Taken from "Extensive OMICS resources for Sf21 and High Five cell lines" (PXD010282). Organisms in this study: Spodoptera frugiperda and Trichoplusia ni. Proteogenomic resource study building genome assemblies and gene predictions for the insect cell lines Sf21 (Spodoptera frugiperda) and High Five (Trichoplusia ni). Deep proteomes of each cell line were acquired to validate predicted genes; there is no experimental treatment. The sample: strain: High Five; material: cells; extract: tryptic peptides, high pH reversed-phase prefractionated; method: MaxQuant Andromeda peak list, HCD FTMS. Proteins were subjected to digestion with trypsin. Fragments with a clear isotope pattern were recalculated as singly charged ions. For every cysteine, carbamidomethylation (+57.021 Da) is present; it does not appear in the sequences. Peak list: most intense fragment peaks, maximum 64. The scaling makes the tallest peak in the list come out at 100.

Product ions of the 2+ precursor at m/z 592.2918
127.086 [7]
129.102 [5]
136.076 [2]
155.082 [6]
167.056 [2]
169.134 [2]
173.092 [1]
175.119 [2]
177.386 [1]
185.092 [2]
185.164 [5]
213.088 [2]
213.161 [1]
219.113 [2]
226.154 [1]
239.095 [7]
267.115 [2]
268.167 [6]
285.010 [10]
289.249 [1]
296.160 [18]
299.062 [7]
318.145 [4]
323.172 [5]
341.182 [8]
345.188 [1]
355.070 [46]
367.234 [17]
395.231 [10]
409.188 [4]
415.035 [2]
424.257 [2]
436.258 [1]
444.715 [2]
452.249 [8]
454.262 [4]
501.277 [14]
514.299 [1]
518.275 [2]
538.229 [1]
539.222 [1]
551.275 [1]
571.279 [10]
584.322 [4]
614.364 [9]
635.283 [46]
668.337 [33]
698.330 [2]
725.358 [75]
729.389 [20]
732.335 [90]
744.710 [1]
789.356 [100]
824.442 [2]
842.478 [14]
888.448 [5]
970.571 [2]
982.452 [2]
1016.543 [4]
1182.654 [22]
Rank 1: [-17.0265]-QALVGPPESM[+15.9949]R
Chance of being right: 99%
Lower-ranked matches: -
Mods: cyclisation to pyroglutamate on the N-terminus and oxidation on M10 | Elemental formula: C50H82N14O17S | Mass error: -1.1 ppm | Intensity explained: 66% | Bond coverage: 7 of 10 | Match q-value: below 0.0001 | Order not fixed by the main ion series: Q1-L3, S9-M10
Fragment ions: a2 at 155.082, y1 at 175.119, int(LV-CO) at 185.164, int(LV) at 213.161, a3 at 268.167, b3 at 296.160, y5++ at 318.145, y3-CH4SO at 345.188, a4 at 367.234, b4 at 395.231, y3 at 409.188, a5 at 424.257, y8++ at 444.715, b5 at 452.249, y4 at 538.229, y5-CH4SO at 571.279, y5 at 635.283, y6-CH4SO at 668.337, y7-CH4SO at 725.358, y6 at 732.335, y7 at 789.356